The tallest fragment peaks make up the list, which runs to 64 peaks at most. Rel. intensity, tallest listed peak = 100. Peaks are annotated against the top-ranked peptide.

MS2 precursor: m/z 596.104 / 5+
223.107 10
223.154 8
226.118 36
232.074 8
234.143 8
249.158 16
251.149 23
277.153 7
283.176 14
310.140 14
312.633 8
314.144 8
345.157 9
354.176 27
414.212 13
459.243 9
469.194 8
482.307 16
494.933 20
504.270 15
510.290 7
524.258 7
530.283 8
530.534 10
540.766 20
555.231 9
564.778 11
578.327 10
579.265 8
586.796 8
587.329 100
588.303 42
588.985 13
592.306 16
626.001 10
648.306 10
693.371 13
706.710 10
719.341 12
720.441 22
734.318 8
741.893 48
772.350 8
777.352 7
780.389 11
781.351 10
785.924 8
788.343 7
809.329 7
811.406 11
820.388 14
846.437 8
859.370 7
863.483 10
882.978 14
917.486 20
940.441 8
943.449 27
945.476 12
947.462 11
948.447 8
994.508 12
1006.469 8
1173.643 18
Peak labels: y2+ at 234.14, y8+ at 863.48, y9++ at 510.29, y11+ at 1173.64, y11++ at 587.33, y13++ at 693.37, y14++ at 741.89, y14+++ at 494.93, y17++ at 882.98, y17+++ at 588.99, y20+++ at 706.71, b7+ at 788.34, b8+ at 859.37, y8-NH3+ at 846.44, y10-NH3++ at 530.28, y11-H2O++ at 578.33, b4-NH3+ at 469.19, b5-H2O+ at 555.23, int. PGK at 283.18, int. PPD at 310.14, int. PQQ at 354.18, int. PGKPPD at 592.31
Leading candidate: QELDSSQAPQQPGKPPDPGRPPQHGLSK (confidence 90%)
Modified residues: none | Formula: C127H202N40O43 | Theoretical neutral mass: 2975.4849 Da | Share of listed intensity explained: 42% | Bond coverage: 9 of 27 | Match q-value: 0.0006 | Neutral mass: 2975.484 Da | Order not shown by the fragments: Q1-Q7, P9-Q11, P12-K14, P16-D17, P18-G19, P21-L26, S27-K28

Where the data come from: Species: Mus musculus. Sample conditions: genotype: wild type. The proteins had been digested by trypsin. Fragment spectra were generated by HCD and measured on Q Exactive Plus.